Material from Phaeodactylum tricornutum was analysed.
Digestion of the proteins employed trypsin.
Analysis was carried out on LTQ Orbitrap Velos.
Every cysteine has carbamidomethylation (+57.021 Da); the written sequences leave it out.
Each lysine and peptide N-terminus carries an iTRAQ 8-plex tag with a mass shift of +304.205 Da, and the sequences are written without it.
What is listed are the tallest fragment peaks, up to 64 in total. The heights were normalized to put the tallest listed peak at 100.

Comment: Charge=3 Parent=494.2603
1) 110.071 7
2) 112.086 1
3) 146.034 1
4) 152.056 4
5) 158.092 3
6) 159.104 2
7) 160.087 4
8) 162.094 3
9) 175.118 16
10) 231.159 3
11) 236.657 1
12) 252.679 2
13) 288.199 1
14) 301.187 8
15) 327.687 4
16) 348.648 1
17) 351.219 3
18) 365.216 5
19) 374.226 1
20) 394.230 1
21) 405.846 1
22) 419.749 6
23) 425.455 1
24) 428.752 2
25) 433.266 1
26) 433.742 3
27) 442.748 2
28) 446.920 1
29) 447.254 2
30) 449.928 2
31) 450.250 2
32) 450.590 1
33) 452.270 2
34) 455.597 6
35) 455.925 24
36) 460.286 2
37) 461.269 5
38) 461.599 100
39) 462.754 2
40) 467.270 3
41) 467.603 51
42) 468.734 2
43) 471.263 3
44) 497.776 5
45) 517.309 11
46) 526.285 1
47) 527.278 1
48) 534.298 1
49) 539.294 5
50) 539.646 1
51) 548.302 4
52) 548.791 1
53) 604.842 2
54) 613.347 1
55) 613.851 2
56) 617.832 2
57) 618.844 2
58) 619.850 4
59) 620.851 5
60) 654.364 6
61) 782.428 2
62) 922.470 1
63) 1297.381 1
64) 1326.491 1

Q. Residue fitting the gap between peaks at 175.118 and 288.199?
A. The match is leucine or isoleucine (L/I): gap 113.081, residue mass 113.084.

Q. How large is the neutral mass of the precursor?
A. 1479.759 Da, from (m/z − 1.00728) × 3.

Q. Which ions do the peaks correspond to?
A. 175.12 -> y1; 288.20 -> y2; 460.29 -> y4; 517.31 -> y5; 654.36 -> y6; 327.69 -> y6 2+; 782.43 -> y7; 231.16 -> b1 2+; 158.09 -> y1-NH3; 922.47 -> y9-H3PO4; 301.19 -> b3-H3PO4 2+; 365.22 -> b4-H3PO4 2+; 433.74 -> b5-H3PO4 2+; 497.78 -> b7-H3PO4 2+; 548.30 -> b8-H3PO4 2+; 604.84 -> b9-H3PO4 2+; 461.60 -> prec-H3PO4 3+; 110.07 -> H immonium; 112.09 -> R-NH3 immonium

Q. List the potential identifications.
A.
* RAS[+79.9663]QHGATLR | near certain

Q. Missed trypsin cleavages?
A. Yes; the enzyme missed 1, after R1.

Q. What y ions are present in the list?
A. y1, y2, y4, y5, y6 and y7.

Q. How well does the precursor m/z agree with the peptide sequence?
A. The theoretical value, m/z 494.2611, yields a relative error of -1.6 ppm.